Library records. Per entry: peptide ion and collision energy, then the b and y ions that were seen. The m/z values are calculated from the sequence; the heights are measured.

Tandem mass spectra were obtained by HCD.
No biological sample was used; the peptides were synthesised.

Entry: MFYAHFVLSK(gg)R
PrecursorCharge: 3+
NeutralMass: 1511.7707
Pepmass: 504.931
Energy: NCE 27
mzs: [175.1190, 252.6481, 399.1756, 417.2568, 448.7098, 500.7880, 536.3065, 617.3729, 617.8382, 650.2755, 691.3724, 716.4413, 797.3439, 863.5098, 896.4124, 1000.5687, 1071.6058]
intensities: [30, 10, 30, 20, 20, 240, 140, 260, 810, 30, 1000, 180, 20, 160, 40, 30, 20]
ion: ["y1", "y3++", "b6++", "y2", "b7++", "y7++", "y8++", "y4", "y9++", "b5", "y10++", "y5", "b6", "y6", "b7", "y7", "y8"]

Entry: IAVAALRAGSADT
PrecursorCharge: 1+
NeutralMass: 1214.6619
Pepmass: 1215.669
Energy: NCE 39
mzs: [185.1284, 235.0925, 284.1969, 355.2340, 426.2711, 539.3552, 677.3213, 695.4563, 790.4053, 910.5469, 981.5840, 1096.6110]
intensities: [780, 50, 680, 620, 590, 110, 90, 310, 60, 50, 90, 1000]
ion: ["b2", "y2", "b3", "b4", "b5", "b6", "y7", "b7", "y8", "b10", "b11", "b12"]

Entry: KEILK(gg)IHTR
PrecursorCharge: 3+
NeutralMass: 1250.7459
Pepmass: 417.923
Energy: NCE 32
mzs: [175.1190, 207.1164, 258.1448, 263.6584, 276.1666, 371.2289, 384.7274, 413.2256, 441.2694, 484.3130, 488.8005, 497.8115, 526.3096, 562.3328, 726.4509, 768.4475, 881.5316]
intensities: [360, 120, 40, 40, 410, 60, 220, 970, 430, 90, 50, 200, 1000, 140, 50, 620, 500]
ion: ["y1", "y3++", "b2", "y4++", "y2", "b3", "y5++", "y3", "y6++", "b4", "b7++", "y7++", "y4", "y8++", "b5", "y5", "y6"]

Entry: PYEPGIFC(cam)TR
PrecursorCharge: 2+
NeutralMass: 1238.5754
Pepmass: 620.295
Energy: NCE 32
mzs: [175.1190, 261.1234, 276.1666, 390.1660, 425.7156, 436.1973, 583.2657, 696.3497, 753.3712, 850.4240, 979.4666, 1142.5299]
intensities: [40, 450, 20, 250, 100, 40, 130, 30, 90, 1000, 230, 110]
ion: ["y1", "b2", "y2", "b3", "y7++", "y3", "y4", "y5", "y6", "y7", "y8", "y9"]

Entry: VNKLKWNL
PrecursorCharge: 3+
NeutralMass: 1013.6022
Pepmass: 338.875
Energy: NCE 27
mzs: [132.1019, 214.1186, 246.1448, 342.2136, 401.2527, 432.2242, 455.2976, 458.2742, 560.3191, 583.3926, 673.4032]
intensities: [1000, 310, 90, 70, 80, 80, 240, 130, 290, 80, 280]
ion: ["y1", "b2", "y2", "b3", "y6++", "y3", "b4", "y7++", "y4", "b5", "y5"]

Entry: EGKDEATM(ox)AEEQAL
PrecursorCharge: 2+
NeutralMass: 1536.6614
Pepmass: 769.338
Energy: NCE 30
mzs: [132.1019, 203.1390, 331.1976, 430.1932, 439.6816, 460.2402, 475.2002, 539.7215, 559.2358, 604.2428, 630.2729, 668.2721, 703.7906, 731.3206, 878.3560, 949.3931, 1078.4358, 1207.4783, 1335.5369]
intensities: [560, 1000, 320, 160, 180, 130, 260, 360, 500, 560, 600, 500, 660, 330, 520, 460, 670, 600, 150]
ion: ["y1", "y2", "y3", "b4", "b8++", "y4", "b9++", "b10++", "b5", "b11++", "b6", "b12++", "b13++", "b7", "b8", "b9", "b10", "b11", "b12"]

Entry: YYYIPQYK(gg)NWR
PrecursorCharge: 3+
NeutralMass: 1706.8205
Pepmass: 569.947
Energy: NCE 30
mzs: [175.1190, 327.1339, 359.1932, 361.1983, 440.7249, 475.2412, 490.1973, 504.7541, 553.2805, 603.2813, 609.8226, 691.3542, 717.3791, 880.4424, 1008.5010, 1105.5537]
intensities: [40, 260, 20, 40, 20, 80, 100, 10, 1000, 20, 80, 10, 80, 170, 50, 280]
ion: ["y1", "b2", "y4++", "y2", "y5++", "y3", "b3", "y6++", "y7++", "b4", "y8++", "y9++", "y4", "y5", "y6", "y7"]

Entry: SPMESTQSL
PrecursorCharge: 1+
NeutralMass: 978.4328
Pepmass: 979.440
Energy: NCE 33
mzs: [185.0921, 316.1326, 347.1925, 445.1751, 532.2072]
intensities: [350, 340, 190, 1000, 230]
ion: ["b2", "b3", "y3", "b4", "b5"]

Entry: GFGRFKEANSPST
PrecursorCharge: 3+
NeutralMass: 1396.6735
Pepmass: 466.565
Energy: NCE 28
mzs: [120.0655, 205.0972, 207.0975, 262.1186, 304.1503, 347.1952, 411.7165, 418.2197, 447.2350, 504.2565, 547.7725, 565.2881, 568.7884, 596.2989, 597.2991, 639.8149, 693.3831, 822.4257, 893.4628, 1007.5057, 1094.5377, 1136.5695]
intensities: [900, 120, 80, 10, 100, 30, 140, 80, 80, 210, 1000, 90, 30, 300, 90, 580, 100, 30, 40, 50, 60, 20]
ion: ["y1", "b2", "y2", "b3", "y3", "b6++", "b7++", "b4", "b8++", "b9++", "b10++", "b5", "y10++", "b11++", "y11++", "b12++", "b6", "b7", "b8", "b9", "b10", "y10"]

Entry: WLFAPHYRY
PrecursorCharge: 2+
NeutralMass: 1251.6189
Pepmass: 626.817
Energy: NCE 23
mzs: [182.0812, 300.1707, 338.1823, 368.1823, 403.7008, 447.2391, 477.2350, 501.2456, 518.2762, 533.7771, 536.2798, 615.3289, 638.3045, 735.3573, 752.3879, 806.3944, 915.4512, 953.4628, 1066.5469]
intensities: [50, 580, 40, 80, 30, 310, 500, 70, 190, 130, 80, 20, 30, 880, 30, 390, 30, 1000, 70]
ion: ["y1", "b2", "y2", "y5++", "y6++", "b3", "y7++", "y3", "b4", "y8++", "b8++", "b5", "y4", "y5", "b6", "y6", "b7", "y7", "y8"]

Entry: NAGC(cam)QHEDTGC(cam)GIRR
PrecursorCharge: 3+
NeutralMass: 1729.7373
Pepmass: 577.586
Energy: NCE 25
mzs: [186.0873, 243.1088, 403.1394, 410.2163, 467.7298, 532.2511, 600.7806, 664.8098, 744.8252, 773.3359, 778.8201, 808.8544, 912.3265]
intensities: [190, 24, 48, 405, 48, 48, 167, 143, 167, 1000, 48, 95, 143]
ion: ["b2", "b3", "b4", "y7++", "y8++", "y9++", "y10++", "y11++", "y12++", "y13++", "b14++", "y14++", "b8"]

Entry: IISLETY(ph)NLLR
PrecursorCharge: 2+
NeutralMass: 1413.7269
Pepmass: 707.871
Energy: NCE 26
mzs: [175.1190, 227.1754, 288.2030, 314.2074, 401.2871, 427.2915, 494.7286, 515.3300, 551.2706, 556.3341, 594.7867, 651.3287, 657.3818, 758.3597, 859.4073, 988.4500, 1014.4543, 1101.5341, 1127.5385, 1188.5660, 1301.6501]
intensities: [80, 410, 70, 200, 20, 30, 70, 40, 70, 40, 170, 110, 10, 130, 390, 280, 10, 190, 20, 1000, 30]
ion: ["y1", "b2", "y2", "b3", "y3", "b4", "y7++", "y4", "y8++", "b5", "y9++", "y10++", "b6", "y5", "y6", "y7", "b8", "y8", "b9", "y9", "y10"]